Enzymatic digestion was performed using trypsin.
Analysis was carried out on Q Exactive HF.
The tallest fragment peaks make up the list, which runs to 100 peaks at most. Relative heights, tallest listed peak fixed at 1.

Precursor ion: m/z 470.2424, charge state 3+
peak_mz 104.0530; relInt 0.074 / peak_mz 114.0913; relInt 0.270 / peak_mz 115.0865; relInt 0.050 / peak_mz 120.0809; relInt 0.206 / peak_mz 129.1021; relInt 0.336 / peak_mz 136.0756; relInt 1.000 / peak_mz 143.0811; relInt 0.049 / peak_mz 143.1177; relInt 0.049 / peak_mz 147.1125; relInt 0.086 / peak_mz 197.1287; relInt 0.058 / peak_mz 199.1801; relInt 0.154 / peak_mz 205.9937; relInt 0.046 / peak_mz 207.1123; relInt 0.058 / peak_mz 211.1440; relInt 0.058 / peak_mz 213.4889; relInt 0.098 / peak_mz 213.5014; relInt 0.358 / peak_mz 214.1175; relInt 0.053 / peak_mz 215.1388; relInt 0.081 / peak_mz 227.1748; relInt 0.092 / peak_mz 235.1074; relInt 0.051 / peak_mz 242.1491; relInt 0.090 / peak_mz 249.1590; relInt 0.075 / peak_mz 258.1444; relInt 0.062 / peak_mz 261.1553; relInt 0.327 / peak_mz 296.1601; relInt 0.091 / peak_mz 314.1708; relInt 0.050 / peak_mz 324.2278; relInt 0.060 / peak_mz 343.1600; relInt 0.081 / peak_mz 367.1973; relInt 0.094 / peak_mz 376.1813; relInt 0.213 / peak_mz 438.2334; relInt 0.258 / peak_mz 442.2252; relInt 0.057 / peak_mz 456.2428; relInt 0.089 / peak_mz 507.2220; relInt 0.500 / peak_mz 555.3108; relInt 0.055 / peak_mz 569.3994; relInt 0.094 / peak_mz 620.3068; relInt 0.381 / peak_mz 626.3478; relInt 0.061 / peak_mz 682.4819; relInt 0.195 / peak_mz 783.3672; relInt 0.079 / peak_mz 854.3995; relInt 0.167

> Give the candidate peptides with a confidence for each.
EIAAAVAYIMDNK, probability 0.99

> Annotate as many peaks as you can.
immonium M at 104.0530 | internal AA-CO at 115.0865 | y1-H2O at 129.1021 | immonium Y at 136.0756 | internal AA at 143.0811 | y1 at 147.1125 | internal AY-CO at 207.1123 | internal AAA at 214.1175 | a2 at 215.1388 | internal AY at 235.1074 | internal AAV at 242.1491 | y2 at 261.1553 | b3-H2O at 296.1601 | b3 at 314.1708 | b4-H2O at 367.1973 | y3 at 376.1813 | b5-H2O at 438.2334 | b5 at 456.2428 | y4 at 507.2220 | b6 at 555.3108 | y5 at 620.3068 | b7 at 626.3478 | y6 at 783.3672 | y7 at 854.3995